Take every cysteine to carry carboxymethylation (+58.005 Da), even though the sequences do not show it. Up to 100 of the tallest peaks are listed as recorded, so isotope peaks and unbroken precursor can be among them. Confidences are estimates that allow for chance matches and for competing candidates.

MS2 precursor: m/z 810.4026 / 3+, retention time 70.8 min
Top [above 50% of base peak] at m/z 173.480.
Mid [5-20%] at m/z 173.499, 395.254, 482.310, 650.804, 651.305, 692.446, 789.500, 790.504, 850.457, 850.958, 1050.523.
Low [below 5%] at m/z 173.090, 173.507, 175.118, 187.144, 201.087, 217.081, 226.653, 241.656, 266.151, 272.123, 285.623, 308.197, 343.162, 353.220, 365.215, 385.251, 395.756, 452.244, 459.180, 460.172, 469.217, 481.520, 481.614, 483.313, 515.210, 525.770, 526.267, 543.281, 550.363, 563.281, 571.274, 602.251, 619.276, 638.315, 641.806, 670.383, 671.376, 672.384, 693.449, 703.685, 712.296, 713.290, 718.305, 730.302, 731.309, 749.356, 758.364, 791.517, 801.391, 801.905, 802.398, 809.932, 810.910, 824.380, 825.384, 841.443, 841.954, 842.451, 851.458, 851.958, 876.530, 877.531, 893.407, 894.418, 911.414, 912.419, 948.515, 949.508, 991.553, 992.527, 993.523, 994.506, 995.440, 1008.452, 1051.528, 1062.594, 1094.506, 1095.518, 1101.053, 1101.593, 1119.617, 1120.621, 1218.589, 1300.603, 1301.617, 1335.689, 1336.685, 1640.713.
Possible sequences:
* AEAAGDSQPPAVSEGADSPPLPPLR	0.99
Molecular formula: C104H165N29O38; Calculated monoisotopic mass: 2428.1870 Da; Precursor mass error: -0.4 ppm; Bonds covered: 16 of 24; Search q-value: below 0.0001
Annotation:
173.090: a2
175.118: y1
201.087: b2
241.656: y4(2+)
266.151: internal PPA
272.123: b3
308.197: internal PPL
343.162: b4
385.251: y3
395.254: y7(2+)
395.756: y7(2+) 13C
482.310: y4
483.313: y4 13C
515.210: b6
692.446: y6
693.449: y6 13C
712.296: b8-H2O
730.302: b8
731.309: b8 13C
789.500: y7
790.504: y7 13C
841.443: y17-H2O(2+)
850.457: y17(2+)
850.958: y17(2+) 13C
851.458: y17(2+) 13C2
851.958: y17(2+) 13C3
876.530: y8
877.531: y8 13C
991.553: y9
995.440: b11
1062.594: y10
1094.506: b12
1095.518: b12 13C
1101.593: y11-H2O
1119.617: y11
1120.621: y11 13C
1335.689: y13
1336.685: y13 13C
1640.713: b18

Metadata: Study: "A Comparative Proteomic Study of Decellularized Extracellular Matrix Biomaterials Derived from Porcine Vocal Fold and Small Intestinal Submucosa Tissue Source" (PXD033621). The origin of the sample is Sus scrofa. The digest was prepared with trypsin. Instrument used: Orbitrap Fusion.